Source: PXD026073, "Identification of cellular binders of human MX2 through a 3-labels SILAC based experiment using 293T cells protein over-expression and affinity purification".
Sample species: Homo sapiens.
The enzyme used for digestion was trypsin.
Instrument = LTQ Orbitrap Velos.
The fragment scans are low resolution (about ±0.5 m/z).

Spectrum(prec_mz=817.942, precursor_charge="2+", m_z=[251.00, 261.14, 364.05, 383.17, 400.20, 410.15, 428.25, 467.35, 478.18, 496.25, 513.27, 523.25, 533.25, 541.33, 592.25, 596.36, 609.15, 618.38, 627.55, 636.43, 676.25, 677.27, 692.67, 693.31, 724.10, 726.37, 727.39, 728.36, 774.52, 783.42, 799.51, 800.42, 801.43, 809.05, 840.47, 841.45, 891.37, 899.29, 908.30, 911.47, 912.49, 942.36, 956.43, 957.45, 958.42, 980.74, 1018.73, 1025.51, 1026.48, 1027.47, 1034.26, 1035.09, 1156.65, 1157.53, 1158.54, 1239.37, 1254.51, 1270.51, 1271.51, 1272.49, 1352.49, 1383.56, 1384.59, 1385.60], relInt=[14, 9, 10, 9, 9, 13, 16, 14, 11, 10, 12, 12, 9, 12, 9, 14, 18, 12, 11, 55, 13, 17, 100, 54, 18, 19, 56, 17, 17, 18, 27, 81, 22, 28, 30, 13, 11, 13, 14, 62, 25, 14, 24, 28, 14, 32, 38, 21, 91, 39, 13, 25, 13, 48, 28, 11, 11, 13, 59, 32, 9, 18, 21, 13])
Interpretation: SYLNMDAIMEAIK[Label:2H(4)]K[Label:2H(4)]
How sure: very strong, 99%
PTMs: a SILAC label on K13 and a SILAC label on K14
Formula: C71H111[2H]8N17O22S2
Share of listed intensity explained: 57%
Bond coverage: 12 of 13
Protein's organism: Homo sapiens
Precursor neutral mass: 1633.869 Da
Residues whose order the peaks leave open: none
Peak annotations: 251.00 = b2, 364.05 = b3, 467.35 = y4, 478.18 = b4, 596.36 = y5, 609.15 = b5, 636.43 = y11²⁺, 692.67 = y12²⁺, 724.10 = b6, 727.39 = y6, 728.36 = y6+i, 774.52 = y13²⁺, 809.05 = precursor-H2O²⁺, 840.47 = y7, 841.45 = y7+i, 891.37 = b8-NH3, 908.30 = b8, 911.47 = y8, 912.49 = y8+i, 1026.48 = y9, 1027.47 = y9+i, 1157.53 = y10, 1158.54 = y10+i, 1239.37 = b11, 1271.51 = y11, 1272.49 = y11+i, 1352.49 = b12, 1384.59 = y12, 1385.60 = y12+i